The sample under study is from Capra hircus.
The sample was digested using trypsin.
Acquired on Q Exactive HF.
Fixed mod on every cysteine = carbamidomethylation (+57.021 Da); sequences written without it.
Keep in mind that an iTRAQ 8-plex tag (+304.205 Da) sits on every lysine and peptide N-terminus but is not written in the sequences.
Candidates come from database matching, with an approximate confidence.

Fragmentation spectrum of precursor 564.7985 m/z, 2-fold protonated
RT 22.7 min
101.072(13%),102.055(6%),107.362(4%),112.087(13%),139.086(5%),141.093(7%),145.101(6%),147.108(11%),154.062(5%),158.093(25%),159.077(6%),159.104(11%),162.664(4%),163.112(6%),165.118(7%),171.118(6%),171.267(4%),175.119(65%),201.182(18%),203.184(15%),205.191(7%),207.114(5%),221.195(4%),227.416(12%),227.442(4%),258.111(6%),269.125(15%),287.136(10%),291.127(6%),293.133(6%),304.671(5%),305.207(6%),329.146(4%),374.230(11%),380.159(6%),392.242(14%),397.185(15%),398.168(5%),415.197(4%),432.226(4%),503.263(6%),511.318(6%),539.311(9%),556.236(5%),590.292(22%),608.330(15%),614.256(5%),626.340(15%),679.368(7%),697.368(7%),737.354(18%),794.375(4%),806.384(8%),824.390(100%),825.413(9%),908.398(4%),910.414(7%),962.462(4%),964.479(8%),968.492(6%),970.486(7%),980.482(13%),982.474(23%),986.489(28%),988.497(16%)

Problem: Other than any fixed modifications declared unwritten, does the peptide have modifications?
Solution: No.

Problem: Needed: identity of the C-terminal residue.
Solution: That is arginine (R).

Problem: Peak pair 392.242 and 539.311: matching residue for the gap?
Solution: Subtraction gives 147.069, which matches the residue mass of phenylalanine (F) (147.068).

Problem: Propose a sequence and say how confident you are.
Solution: SFSAQER
Probability correct: 95%

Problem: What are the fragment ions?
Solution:
ion	m/z
y1	175.119
y3	432.226
y4	503.263
y5	590.292
y6	737.354
b1	392.242
b2	539.311
b3	626.340
y1-NH3	158.093
y2-NH3	287.136
y3-NH3	415.197
b3-H2O	608.330
b4-H2O	679.368
a2	511.318
int. AQE	329.146
immonium Q	101.072
immonium E	102.055
immonium R-NH3	112.087

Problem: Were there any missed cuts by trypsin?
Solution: No missed cleavages.

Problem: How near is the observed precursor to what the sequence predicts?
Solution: The mass error is -4.7 ppm, as the calculated m/z is 564.8012.